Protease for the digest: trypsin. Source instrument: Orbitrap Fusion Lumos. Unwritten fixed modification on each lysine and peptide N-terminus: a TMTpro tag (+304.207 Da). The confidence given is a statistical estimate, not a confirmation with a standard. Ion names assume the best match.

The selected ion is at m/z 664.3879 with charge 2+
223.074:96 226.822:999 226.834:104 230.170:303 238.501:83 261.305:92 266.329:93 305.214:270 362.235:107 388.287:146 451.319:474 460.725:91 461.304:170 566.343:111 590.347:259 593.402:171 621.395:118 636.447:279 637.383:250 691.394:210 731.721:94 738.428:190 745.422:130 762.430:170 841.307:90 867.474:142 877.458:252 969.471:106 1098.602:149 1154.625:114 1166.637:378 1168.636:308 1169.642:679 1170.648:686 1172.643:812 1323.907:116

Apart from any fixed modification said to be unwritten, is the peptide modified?
Nope.

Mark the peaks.
451.319  y1
566.343  y2
637.383  y3
738.428  y4
867.474  y5
362.235  b1
461.304  b2
590.347  b3
691.394  b4
762.430  b5
877.458  b6
305.214  tag ion

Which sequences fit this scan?
1. GVETADK - almost certain, 99%

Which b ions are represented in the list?
b1, b2, b3, b4, b5 and b6.

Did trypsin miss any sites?
No, none.